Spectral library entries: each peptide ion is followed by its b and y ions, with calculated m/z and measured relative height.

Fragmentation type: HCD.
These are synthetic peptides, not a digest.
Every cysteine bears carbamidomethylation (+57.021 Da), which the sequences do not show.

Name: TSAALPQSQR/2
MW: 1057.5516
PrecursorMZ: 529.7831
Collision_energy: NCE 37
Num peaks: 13
175.1190 50 y1
189.0870 70 b2
260.1241 170 b3
308.1641 90 y5^2+
331.1612 140 b4
390.2096 40 y3
444.2453 10 b5
518.2681 30 y4
615.3209 999 y5
728.4050 160 y6
799.4421 160 y7
870.4792 150 y8
957.5112 20 y9

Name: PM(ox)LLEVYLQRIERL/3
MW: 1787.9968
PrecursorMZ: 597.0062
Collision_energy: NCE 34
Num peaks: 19
132.1019 20 y1
245.0954 509 b2
288.2030 60 y2
358.1795 150 b3
407.7483 10 y6^2+
417.2456 20 y3
464.2903 20 y7^2+
471.2636 30 b4
530.3297 30 y4
545.8220 70 y8^2+
595.3562 210 y9^2+
600.3062 20 b5
659.8775 539 y10^2+
686.8865 10 b11^2+
699.3746 20 b6
716.4196 829 y11^2+
772.9616 999 y12^2+
814.4894 559 y6
846.4793 200 y13^2+

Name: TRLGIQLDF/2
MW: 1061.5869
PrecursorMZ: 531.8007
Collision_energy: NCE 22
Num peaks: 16
166.0863 769 y1
258.1561 170 b2
281.1132 879 y2
335.2057 250 b6^2+
371.2401 50 b3
391.7478 230 b7^2+
394.1973 200 y3
428.2616 30 b4
449.2613 869 b8^2+
522.2559 150 y4
541.3456 460 b5
635.3399 10 y5
669.4042 869 b6
782.4883 969 b7
805.4454 100 y7
897.5153 999 b8

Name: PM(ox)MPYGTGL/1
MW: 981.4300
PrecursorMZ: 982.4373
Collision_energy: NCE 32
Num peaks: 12
189.1234 50 y2
245.0954 639 b2
290.1711 20 y3
347.1925 40 y4
376.1359 410 b3
473.1887 20 b4
510.2558 60 y5
607.3086 999 y6
636.2520 70 b5
693.2735 60 b6
738.3491 320 y7
794.3212 40 b7

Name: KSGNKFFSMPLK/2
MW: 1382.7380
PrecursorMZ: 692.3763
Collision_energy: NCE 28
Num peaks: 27
147.1128 350 y1
216.1343 80 b2
260.1969 130 y2
273.1557 20 b3
357.2496 999 y3
387.1987 70 b4
488.2901 100 y4
499.2806 20 y8^2+
514.2551 60 b9^2+
515.2936 170 b5
562.7815 160 b10^2+
575.3221 140 y5
584.8128 160 y10^2+
619.3235 270 b11^2+
628.3288 639 y11^2+
662.3621 60 b6
722.3906 180 y6
809.4304 60 b7
869.4590 280 y7
896.4625 90 b8
997.5540 100 y8
1027.5029 509 b9
1111.5969 20 y9
1124.5558 20 b10
1168.6183 150 y10
1237.6398 140 b11
1255.6504 220 y11

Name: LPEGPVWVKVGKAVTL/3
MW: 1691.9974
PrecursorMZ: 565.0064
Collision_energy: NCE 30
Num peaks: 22
132.1019 190 y1
211.1441 381 b2
233.1496 761 y2
340.1867 95 b3
397.2082 48 b4
408.2711 190 y8^2+
457.8053 48 y9^2+
550.8450 190 y10^2+
588.3715 381 y6
593.3293 143 b6
648.9055 190 y12^2+
677.4163 904 y13^2+
687.4399 428 y7
730.9348 95 b14^2+
741.9376 857 y14^2+
779.4086 95 b7
781.4587 143 b15^2+
790.4639 999 y15^2+
815.5349 428 y8
878.4771 95 b8
914.6033 143 y9
1100.6826 95 y10

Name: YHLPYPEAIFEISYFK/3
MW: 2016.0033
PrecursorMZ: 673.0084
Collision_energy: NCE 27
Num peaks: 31
147.1128 70 y1
294.1812 120 y2
301.1295 90 b2
386.1949 80 b6^2+
414.2136 230 b3
450.7162 180 b7^2+
457.2445 110 y3
467.2395 130 y7^2+
486.2347 450 b8^2+
511.2664 30 b4
523.7815 30 y8^2+
542.7767 110 b9^2+
544.2766 250 y4
616.3110 30 b10^2+
657.3607 370 y5
672.3477 90 y11^2+
674.3297 430 b5
680.8323 40 b11^2+
737.3743 10 b12^2+
786.4033 470 y6
858.9478 10 y14^2+
900.4250 180 b7
933.4716 999 y7
971.4622 599 b8
1046.5557 180 y8
1084.5463 270 b9
1117.5928 140 y9
1231.6146 20 b10
1246.6354 40 y10
1343.6882 20 y11
1360.6572 40 b11

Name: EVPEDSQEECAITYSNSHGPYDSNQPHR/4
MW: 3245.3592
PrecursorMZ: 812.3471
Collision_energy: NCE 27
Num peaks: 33
175.1190 30 y1
205.1190 10 y3^2+
229.1183 90 b2
409.2306 130 y3
585.7679 30 y10^2+
586.9241 30 y15^3+
620.6067 60 y16^3+
654.2974 50 y11^2+
658.3014 20 y17^3+
681.9804 20 y18^3+
697.8134 40 y12^2+
735.3240 30 y19^3+
738.3641 80 y6
754.8349 80 y13^2+
785.3312 20 b7
798.3509 280 y14^2+
853.3911 20 y7
879.8826 370 y15^2+
914.3738 30 b8
930.4064 999 y16^2+
931.3915 320 y24^3+
986.9484 360 y17^2+
1006.7567 350 y26^3+
1022.4670 210 y18^2+
1043.4164 30 b9
1102.4823 130 y19^2+
1113.5072 50 y9
1167.0037 60 y20^2+
1170.5287 100 y10
1231.5249 30 y21^2+
1274.4841 50 b11
1339.0702 20 y23^2+
1396.5837 20 y24^2+